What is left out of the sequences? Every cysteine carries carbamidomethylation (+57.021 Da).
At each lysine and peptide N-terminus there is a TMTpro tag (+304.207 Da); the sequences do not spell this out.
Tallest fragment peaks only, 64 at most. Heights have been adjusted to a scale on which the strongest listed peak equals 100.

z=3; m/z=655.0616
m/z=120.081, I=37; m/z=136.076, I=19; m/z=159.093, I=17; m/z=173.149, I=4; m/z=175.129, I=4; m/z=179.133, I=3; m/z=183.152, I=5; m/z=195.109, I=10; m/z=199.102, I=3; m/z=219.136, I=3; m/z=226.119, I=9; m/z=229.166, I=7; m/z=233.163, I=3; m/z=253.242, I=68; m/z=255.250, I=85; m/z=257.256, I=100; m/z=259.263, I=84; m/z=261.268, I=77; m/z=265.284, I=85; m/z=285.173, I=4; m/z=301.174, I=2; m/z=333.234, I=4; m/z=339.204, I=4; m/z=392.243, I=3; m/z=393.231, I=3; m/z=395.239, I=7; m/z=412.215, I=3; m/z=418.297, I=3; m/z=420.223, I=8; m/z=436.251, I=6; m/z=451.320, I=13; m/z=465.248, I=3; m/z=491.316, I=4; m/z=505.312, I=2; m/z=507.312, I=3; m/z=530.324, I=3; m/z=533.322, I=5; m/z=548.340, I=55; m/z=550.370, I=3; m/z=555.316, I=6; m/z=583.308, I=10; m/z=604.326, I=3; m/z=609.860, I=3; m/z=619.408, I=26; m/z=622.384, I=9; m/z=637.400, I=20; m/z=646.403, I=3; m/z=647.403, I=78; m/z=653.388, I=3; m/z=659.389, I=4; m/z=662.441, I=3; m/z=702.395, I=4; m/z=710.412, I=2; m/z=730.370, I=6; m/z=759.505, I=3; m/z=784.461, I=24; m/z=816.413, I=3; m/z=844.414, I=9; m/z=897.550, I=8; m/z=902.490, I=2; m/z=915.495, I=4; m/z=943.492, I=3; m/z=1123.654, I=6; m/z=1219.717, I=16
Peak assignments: imm. F at 120.081, imm. W at 159.093, int. PQI at 339.204, int. PPPQ at 420.223, y1 at 451.320, b2 at 491.316, b3-H2O at 530.324, b3 at 548.340, a4 at 619.408, y2 at 637.400, b4 at 647.403, y3 at 784.461, y4 at 897.550, y7 at 1219.717
First choice: VSGVPPPQIFWK
P(correct): 99%
Alternative assignments: none
Precursor error: +2.1 ppm
Explained intensity: 31%
Bond coverage: 8 of 11

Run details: The sample material stems from Cricetulus griseus. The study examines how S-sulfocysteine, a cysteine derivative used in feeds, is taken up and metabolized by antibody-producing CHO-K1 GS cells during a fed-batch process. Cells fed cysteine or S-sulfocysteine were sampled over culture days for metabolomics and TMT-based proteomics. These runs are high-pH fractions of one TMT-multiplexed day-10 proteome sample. Conditions of this sample: run type: fraction series; strain: CHO-K1 GS; material: cells; extract: tryptic peptides, high pH reversed-phase fraction; fraction: fraction 4. enzyme=trypsin. Analysis was carried out on timsTOF Pro.